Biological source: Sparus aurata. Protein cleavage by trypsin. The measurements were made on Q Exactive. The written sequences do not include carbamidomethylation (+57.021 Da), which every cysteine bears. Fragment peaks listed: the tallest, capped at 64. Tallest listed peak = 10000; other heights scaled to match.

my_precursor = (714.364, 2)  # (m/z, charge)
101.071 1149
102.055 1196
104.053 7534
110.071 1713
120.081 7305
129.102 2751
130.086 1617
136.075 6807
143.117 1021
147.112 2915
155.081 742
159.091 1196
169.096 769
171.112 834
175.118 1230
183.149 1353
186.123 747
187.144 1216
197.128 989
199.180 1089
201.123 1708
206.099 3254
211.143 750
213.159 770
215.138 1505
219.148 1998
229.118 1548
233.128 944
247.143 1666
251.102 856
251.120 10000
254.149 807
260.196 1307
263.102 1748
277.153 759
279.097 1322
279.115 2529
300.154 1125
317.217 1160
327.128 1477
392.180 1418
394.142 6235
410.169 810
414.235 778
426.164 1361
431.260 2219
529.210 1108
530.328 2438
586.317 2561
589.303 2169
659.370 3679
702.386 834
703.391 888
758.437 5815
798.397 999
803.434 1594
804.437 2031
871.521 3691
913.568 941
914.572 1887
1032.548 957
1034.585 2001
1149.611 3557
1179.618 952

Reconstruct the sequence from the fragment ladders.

Precursor: m/z 714.364; charge: 2+; neutral mass: 1426.713 Da.

y series, read from the C-terminus, starting from water plus a proton (19.018):
y1 147.112: +128.094 = K
y2 260.196: +113.084 = L/I
y3 317.217: +57.021 = G
y4 431.260: +114.043 = N
y5 530.328: +99.068 = V
y6 659.370: +129.042 = E
y7 758.437: +99.067 = V
y8 871.521: +113.084 = L/I
y9 1034.585: +163.064 = Y
y10 1149.611: +115.026 = D
From the last y ion to the intact peptide (MH+): 278.11 = a gap (could be D + Y, or F + M, in either order)

b ladder from the N-terminus, baseline proton = 1.007:
b2 279.115: +278.108 = a gap (could be D + Y, or F + M, in either order)
b3 394.142: +115.027 = D

Together the steps give <278.108>DYLVEVNGLK, with each open stretch written as its mass. L is written for L/I.

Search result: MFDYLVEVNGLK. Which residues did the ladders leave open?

278.108 = MF (calculated 278.109)
Whole peptide: calculated 1426.717 Da, measured 1426.713.

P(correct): 0.99
Ion assignments:
251.120	a2
104.053	imm(M)
120.081	imm(F)
136.075	imm(Y)
394.142	b3
758.437	y7
871.521	y8
659.370	y6
1149.611	y10
147.112	y1
129.102	y1-H2O
279.115	b2
530.328	y5
431.260	y4
1034.585	y9
263.102	internal-FD
201.123	internal-VE-CO
130.086	y1-NH3
229.118	internal-VE
392.180	internal-DYL
426.164	internal-FDY
279.097	internal-DY
260.196	y2
102.055	imm(E)
317.217	y3
143.117	internal-GL-CO
251.102	internal-DY-CO
171.112	internal-GL
414.235	y4-NH3
213.159	internal-LV
277.153	internal-YL